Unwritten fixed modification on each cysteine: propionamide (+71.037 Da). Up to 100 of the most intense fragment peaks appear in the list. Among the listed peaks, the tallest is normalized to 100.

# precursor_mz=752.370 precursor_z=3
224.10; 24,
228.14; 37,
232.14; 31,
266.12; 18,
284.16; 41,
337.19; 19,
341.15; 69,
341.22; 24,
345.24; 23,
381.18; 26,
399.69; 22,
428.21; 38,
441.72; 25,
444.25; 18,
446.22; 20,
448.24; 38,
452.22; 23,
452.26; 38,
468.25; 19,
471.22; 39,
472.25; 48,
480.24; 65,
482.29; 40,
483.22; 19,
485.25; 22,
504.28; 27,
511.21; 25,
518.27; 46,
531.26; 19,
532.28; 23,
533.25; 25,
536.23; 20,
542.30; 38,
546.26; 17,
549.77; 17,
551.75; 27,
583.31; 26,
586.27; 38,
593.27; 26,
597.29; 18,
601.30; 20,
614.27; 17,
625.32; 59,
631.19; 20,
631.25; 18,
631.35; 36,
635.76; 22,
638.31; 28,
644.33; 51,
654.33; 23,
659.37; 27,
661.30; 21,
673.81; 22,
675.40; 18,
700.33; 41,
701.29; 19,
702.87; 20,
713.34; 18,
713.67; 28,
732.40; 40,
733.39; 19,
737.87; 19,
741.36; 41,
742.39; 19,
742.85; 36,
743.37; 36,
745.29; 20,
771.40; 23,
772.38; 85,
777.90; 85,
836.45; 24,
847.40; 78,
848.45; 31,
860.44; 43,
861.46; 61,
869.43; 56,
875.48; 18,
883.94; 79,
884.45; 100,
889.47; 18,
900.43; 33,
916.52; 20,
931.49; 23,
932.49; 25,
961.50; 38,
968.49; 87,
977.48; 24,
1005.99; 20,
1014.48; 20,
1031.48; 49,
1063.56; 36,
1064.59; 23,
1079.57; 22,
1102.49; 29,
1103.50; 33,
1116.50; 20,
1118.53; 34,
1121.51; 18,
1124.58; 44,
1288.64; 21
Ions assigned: 232.14 (y2 +GR), 482.29 (y4 +HI), 654.33 (y6 +GD), 741.36 (y7 +S), 869.43 (y8 +Q), 968.49 (y9 +V), 1124.58 (y11 +GV), 644.33 (y12^2 +Y), 777.90 (y15^2 +PAV), 883.94 (y17^2 +PD), 1014.48 (y19^2 +SC), 228.14 (b2 +VQ), 586.27 (b5 +SCP), 701.29 (b6 +D), 1005.99 (y19-NH3^2), 381.18 (int PDPA), 480.24 (int PDPAV), 884.45 (y17^2 13C)
Sequence: VQSCPDPAVYGVVQSGDHIGR
Posterior probability: 99%
PTMs: only the fixed ones | Calculated mass: 2254.0801 Da | Explained intensity: 27% | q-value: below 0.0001 | Protein: (E3-independent) E2 ubiquitin-conjugating enzyme (UBE2O, Q9C0C9) | Location: 595-615 | Species: Homo sapiens | Residues the ladder does not order: V1-Q2, S3-C4, P7-V9, G11-V12, G16-D17, H18-I19, G20-R21

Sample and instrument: This sample is of Homo sapiens origin. Sample conditions: material: cerebral cortex; clinical group: Alzheimer disease; extract: sarkosyl-insoluble fraction. Enzymatic digestion was performed using trypsin. For these measurements the instrument was timsTOF Pro.